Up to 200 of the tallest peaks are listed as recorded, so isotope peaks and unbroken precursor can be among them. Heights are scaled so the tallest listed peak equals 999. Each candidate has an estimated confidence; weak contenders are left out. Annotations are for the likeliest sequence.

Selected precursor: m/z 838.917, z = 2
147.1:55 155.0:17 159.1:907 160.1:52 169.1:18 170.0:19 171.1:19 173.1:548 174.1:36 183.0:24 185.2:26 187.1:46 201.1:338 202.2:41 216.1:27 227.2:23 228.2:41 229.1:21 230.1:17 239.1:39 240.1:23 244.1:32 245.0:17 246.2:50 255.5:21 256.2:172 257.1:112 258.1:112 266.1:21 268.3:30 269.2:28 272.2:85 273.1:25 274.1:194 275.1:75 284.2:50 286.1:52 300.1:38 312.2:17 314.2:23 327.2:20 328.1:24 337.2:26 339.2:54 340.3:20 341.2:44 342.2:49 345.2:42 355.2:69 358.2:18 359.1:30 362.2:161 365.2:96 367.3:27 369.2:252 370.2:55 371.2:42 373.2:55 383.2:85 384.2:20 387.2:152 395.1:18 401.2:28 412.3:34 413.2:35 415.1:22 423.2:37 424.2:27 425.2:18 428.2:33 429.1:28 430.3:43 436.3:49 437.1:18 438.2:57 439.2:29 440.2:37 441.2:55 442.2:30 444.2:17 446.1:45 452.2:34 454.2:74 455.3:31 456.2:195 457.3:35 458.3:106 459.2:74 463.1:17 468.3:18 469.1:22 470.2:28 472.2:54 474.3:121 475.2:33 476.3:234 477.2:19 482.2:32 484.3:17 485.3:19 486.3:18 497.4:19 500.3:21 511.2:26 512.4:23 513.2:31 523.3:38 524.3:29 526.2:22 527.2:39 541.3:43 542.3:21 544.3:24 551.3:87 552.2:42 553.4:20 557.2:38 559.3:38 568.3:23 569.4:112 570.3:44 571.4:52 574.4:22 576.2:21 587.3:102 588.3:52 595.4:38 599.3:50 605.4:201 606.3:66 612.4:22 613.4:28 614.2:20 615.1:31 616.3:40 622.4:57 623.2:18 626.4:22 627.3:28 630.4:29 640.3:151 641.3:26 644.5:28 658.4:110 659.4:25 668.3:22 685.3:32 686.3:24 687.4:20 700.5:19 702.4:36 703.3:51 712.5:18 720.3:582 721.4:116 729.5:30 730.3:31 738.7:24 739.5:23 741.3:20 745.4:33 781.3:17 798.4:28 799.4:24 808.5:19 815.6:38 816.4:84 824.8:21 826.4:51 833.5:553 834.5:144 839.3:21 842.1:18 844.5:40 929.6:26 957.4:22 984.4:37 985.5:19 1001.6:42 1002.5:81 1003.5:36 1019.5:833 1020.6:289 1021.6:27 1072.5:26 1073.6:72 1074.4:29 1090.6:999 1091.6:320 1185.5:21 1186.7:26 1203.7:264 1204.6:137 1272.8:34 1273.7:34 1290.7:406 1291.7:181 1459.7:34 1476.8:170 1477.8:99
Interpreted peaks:
* 147.1 = y1
* 362.2 = y3
* 476.3 = y4
* 605.4 = y5
* 720.3 = y6
* 833.5 = y7
* 1019.5 = y8
* 1090.6 = y9
* 1203.7 = y10
* 1290.7 = y11
* 1476.8 = y12
* 201.1 = b2
* 387.2 = b3
* 474.3 = b4
* 658.4 = b6
* 844.5 = b7
* 258.1 = y2-NH3
* 345.2 = y3-NH3
* 458.3 = y4-H2O
* 702.4 = y6-H2O
* 703.3 = y6-NH3
* 816.4 = y7-NH3
* 1002.5 = y8-NH3
* 1073.6 = y9-NH3
* 1459.7 = y12-NH3
* 369.2 = b3-H2O
* 456.2 = b4-H2O
* 569.4 = b5-H2O
* 640.3 = b6-H2O
* 173.1 = a2
* 630.4 = a6
* 587.3 = b5 or y5-H2O
* 159.1 = immonium W
* 370.2 = b3-H2O isotope
* 457.3 = b4-H2O isotope
* 475.2 = b4 isotope
* 477.2 = y4 isotope
* 570.3 = b5-H2O isotope
* 606.3 = y5 isotope
* 641.3 = b6-H2O isotope
* 659.4 = b6 isotope
* 721.4 = y6 isotope
* 834.5 = y7 isotope
* 1003.5 = y8-NH3 isotope
* 1020.6 = y8 isotope
* 1074.4 = y9-NH3 isotope
* 1091.6 = y9 isotope
* 1204.6 = y10 isotope
* 1291.7 = y11 isotope
* 1477.8 = y12 isotope
Call: TVWSLAWIDENSQK [secure]
Mods: none | Formula: C76H113N19O24 | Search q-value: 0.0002 | Source protein: Propeptide PepSY amd peptidase M4 (Ccel_1339, B8I195) | Protein positions: 65-78 | Neutral mass: 1675.819 Da

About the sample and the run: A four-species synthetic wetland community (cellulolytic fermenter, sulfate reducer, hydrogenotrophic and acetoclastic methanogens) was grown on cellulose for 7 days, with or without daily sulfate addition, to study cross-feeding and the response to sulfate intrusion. Experimental condition: organism: Ruminiclostridium cellulolyticum + Desulfovibrio vulgaris + Methanospirillum hungatei + Methanosaeta concilii; strain: H10 + Hildenborough + JF-1 + GP6; material: cells (quad-culture cell pellet); medium: modified VM medium with 10 g/L cellulose. Protein digestion was performed with trypsin. These are HCD spectra acquired on LTQ Orbitrap Elite. The fragment scans are low resolution (about ±0.5 m/z).